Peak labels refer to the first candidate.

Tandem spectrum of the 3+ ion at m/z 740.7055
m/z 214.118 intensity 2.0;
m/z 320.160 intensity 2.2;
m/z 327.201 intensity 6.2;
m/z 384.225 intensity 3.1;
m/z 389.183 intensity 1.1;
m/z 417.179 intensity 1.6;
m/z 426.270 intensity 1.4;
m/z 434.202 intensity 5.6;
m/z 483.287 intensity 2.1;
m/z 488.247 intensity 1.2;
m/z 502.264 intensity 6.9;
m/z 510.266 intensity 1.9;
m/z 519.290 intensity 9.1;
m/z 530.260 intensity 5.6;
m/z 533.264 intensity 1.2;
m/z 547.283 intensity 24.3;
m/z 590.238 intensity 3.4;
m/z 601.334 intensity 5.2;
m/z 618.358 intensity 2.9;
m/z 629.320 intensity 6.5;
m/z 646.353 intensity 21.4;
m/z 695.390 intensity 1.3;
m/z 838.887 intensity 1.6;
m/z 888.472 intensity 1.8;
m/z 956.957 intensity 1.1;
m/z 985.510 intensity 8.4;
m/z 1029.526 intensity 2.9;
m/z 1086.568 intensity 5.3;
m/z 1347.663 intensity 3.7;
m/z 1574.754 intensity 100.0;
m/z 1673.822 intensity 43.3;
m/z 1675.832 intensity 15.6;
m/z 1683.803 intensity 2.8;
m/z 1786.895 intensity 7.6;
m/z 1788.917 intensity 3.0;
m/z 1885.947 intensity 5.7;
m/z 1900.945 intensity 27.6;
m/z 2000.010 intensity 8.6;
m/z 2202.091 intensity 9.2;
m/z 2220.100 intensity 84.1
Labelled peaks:
| m/z | ion |
|---|---|
| 510.266 | y4 |
| 888.472 | y8 |
| 985.510 | y9 +P |
| 1086.568 | y10 +T |
| 1574.754 | y14 |
| 1673.822 | y15 +V |
| 1786.895 | y16 +I |
| 1900.945 | y17 +N |
| 2000.010 | y18 +V |
| 320.160 | b3 +YGV |
| 434.202 | b4 +N |
| 547.283 | b5 +I |
| 646.353 | b6 +V |
| 417.179 | b4-NH3 |
| 530.260 | b5-NH3 |
| 519.290 | a5 |
| 618.358 | a6 |
| 2220.100 | precursor |
| 214.118 | internal-VN |
| 327.201 | internal-VNI |
| 384.225 | internal-GVNI |
| 426.270 | internal-VNIV |
Peptide: YGVNIVPEFDTPGHALSFTR, probability 90%
Theoretical neutral mass: 2219.1011 Da
Precursor mass error: -2.9 ppm
Explained intensity: 83%
Protein's organism: Akkermansia muciniphila
Observed mass: 2219.095 Da

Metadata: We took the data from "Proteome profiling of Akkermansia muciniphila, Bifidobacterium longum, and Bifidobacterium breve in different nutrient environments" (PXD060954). The biological material was derived from Akkermansia muciniphila ATCC BAA-835. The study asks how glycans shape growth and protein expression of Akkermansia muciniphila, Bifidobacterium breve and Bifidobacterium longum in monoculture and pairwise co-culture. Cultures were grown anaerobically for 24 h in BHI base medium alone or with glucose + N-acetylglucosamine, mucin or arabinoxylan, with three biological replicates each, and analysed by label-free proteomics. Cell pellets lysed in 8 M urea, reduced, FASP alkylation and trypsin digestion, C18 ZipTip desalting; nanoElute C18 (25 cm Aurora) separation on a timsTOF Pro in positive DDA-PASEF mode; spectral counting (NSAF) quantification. Experimental condition: strain: ATCC BAA-835; treatment: monoculture; medium: BHI base medium; material: cell pellet; time: 24 h. Proteins were subjected to digestion with trypsin. Mass spectrometer: timsTOF Pro.